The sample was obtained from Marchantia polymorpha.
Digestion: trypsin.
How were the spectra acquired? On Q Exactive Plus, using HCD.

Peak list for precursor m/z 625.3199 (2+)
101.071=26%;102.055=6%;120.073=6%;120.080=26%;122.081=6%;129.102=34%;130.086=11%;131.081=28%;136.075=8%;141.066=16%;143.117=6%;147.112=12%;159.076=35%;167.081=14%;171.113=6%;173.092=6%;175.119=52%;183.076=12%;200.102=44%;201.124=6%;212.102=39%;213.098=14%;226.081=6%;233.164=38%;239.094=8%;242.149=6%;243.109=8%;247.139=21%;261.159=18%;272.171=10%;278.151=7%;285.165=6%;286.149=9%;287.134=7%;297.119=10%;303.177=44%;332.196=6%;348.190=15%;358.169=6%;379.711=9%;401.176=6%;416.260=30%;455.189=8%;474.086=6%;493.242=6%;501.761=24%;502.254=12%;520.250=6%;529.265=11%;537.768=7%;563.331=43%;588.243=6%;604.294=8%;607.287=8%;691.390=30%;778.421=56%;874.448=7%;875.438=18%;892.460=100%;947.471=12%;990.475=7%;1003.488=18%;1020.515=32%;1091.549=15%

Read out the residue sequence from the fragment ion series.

The precursor is at m/z 625.3199, its charge is 2+, and its neutral mass is 1248.625 Da.

y ladder (C-terminus first), start = water + proton (19.018):
y1 175.119: +156.101 = R
y2 303.177: +128.058 = Q
y3 416.260: +113.083 = L/I
y4 563.331: +147.071 = F
y5 691.390: +128.059 = Q
y6 778.421: +87.031 = S
y7 892.460: +114.039 = N
y8 1020.515: +128.055 = Q
y9 1091.549: +71.034 = A
From the last y ion up to MH+: 158.08 = tentatively A + S, or G + T, order unknown

Reading from the N-terminal end, the b series starts at a proton (1.007):
b2 159.076: +158.069 = tentatively A + S, or G + T, order unknown
b4 358.169: +199.093 = tentatively A + Q, order unknown
b ion 947.471: +589.302 = an unassigned stretch
From the last b ion up to MH+ less water: 284.15 = tentatively Q + R, order unknown

Putting the steps together: [158.069]AQNSQFLQR. This is not a full sequence. Each L may be isoleucine.

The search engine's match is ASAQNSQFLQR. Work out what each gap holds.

158.069 = AS (calculated 158.069)
Peptide mass: 1248.621 Da (calculated).

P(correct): 99%
Fragment matches: imm(Q) at 101.071, imm(F) at 120.080, a2 at 131.081, b2-H2O at 141.066, b2 at 159.076, y1 at 175.119, internal-AQ at 200.102, b3-H2O at 212.102, internal-FL-CO at 233.164, internal-LQ at 242.149, internal-QN at 243.109, internal-FL at 261.159, y2-H2O at 285.165, y2-NH3 at 286.149, internal-SAQ at 287.134, y2 at 303.177, b4 at 358.169, internal-SAQN at 401.176, y3 at 416.260, b5-NH3 at 455.189, y8-H2O++ at 501.761, y8-NH3++ at 502.254, y9-NH3++ at 537.768, y4 at 563.331, y5 at 691.390, y6 at 778.421, y7-H2O at 874.448, y7-NH3 at 875.438, y7 at 892.460, b9 at 947.471, y8-NH3 at 1003.488, y8 at 1020.515, y9 at 1091.549